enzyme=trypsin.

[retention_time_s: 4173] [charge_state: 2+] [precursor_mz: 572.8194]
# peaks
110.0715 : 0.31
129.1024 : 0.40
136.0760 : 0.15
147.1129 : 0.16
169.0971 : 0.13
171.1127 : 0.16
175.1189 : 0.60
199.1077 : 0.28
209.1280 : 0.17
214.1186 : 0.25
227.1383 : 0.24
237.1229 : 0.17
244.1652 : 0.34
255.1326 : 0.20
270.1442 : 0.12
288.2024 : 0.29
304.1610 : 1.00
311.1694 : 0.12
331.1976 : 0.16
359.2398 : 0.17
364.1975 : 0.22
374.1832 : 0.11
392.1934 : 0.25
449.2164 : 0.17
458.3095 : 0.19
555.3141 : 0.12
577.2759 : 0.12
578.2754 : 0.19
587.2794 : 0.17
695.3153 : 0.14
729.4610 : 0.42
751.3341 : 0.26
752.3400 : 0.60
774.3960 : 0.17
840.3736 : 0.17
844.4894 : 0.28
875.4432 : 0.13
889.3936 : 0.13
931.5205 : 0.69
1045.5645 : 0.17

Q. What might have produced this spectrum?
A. VNSDGTLVALR 99%

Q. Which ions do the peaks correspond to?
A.
- y1 +R, 175.12
- y2 +L, 288.20
- y3 +A, 359.24
- y4 +V, 458.31
- y7 +GTL, 729.46
- y8 +D, 844.49
- y9 +S, 931.52
- y10 +N, 1045.56
- b2 +VN, 214.12

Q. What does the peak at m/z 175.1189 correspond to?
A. The peak at m/z 175.1189 belongs to y1, i.e. the last residue (R), charge 1+.

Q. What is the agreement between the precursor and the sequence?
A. Taking 572.8197 as the calculated m/z, the error equals -0.5 ppm.

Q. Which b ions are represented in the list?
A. b2.

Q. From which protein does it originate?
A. Cadherin-13 (Cdh13, Q9WTR5), residues 75 to 85; number of other genes with the same peptide: 2.